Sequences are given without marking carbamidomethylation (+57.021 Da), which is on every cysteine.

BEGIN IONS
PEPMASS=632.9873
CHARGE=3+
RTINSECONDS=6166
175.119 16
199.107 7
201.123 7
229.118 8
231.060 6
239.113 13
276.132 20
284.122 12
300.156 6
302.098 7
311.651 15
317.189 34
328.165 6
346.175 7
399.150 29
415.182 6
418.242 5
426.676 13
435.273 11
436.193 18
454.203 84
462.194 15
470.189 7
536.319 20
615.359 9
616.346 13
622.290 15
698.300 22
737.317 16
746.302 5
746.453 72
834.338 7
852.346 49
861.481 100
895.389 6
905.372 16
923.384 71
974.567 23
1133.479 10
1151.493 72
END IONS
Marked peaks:
175.12: y1
435.27: y3
536.32: y4
317.19: y5^2
746.45: y6
861.48: y7
974.57: y8
239.11: b2
454.20: b4
276.13: b5^2
622.29: b6
311.65: b6^2
737.32: b7
852.35: b8
426.68: b8^2
923.38: b9
462.19: b9^2
1151.49: b11
418.24: y3-NH3
615.36: y5-H2O
616.35: y5-NH3
436.19: b4-H2O
834.34: b8-H2O
905.37: b9-H2O
1133.48: b11-H2O
895.39: a9
199.11: int. PT
201.12: int. LD-CO
229.12: int. LD
231.06: int. DD
284.12: int. PAD
300.16: int. DAL
302.10: int. ADD
328.17: int. PTF-H2O
346.18: int. PTF
399.15: int. PADD
415.18: int. DDAL
470.19: int. PADDA
Best match: HTSQPADDALDIPTFLR (prob. 99%)
Modifications: none | Molecular formula: C83H129N23O28 | Matched intensity: 97% | Protein's organism: Bacillus atrophaeus | Measured neutral mass: 1895.940 Da | Order not shown by the fragments: H1-T2, S3-Q4, F15-L16

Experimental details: Organism(s): Bacillus atrophaeus ATCC 9372. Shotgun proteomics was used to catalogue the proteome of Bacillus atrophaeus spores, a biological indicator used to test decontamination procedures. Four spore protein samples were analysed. The sample: strain: ATCC 9372; material: spores; extract: SDS-PAGE single band, trypsin digest. The digestion used trypsin. Measured on Q Exactive HF.